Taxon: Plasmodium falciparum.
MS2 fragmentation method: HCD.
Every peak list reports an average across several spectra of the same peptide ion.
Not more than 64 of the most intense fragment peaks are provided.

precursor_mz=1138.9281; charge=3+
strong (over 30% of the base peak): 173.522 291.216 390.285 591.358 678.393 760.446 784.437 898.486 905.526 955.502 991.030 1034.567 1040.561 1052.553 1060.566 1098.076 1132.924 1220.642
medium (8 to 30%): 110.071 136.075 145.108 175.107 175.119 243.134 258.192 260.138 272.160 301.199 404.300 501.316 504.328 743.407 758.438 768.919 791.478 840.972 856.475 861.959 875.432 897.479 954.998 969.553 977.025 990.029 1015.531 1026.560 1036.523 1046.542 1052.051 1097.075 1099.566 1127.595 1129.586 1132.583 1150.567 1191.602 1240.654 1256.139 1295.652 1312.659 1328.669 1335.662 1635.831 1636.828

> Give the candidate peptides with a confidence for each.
{"(+144.10)-DLK(+144.10)DC(+57.02)LFDK(+144.10)LDNAVDWENLSSNVK(+144.10)": "secure"}

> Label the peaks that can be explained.
145.108 cleaved tag | 260.138 b1 | 291.216 y1 | 390.285 y2 | 501.316 internal LK(+144.10)D | 504.328 y3 | 591.358 y4 | 678.393 y5 | 760.446 b4 | 784.437 b9 2+ | 791.478 y6 | 840.972 b10 2+ | 898.486 b11 2+ | 905.526 y7 | 955.502 b12 2+ | 991.030 b13 2+ | 1034.567 y8 | 1040.561 b14 2+ | 1052.051 y16-NH3 2+ | 1052.553 y23 3+ | 1060.566 y16 2+ | 1098.076 b15 2+ | 1132.924 prec-H2O 3+ | 1191.602 y18 2+ | 1220.642 y9 | 1295.652 b8 | 1312.659 b18 2+ | 1335.662 y10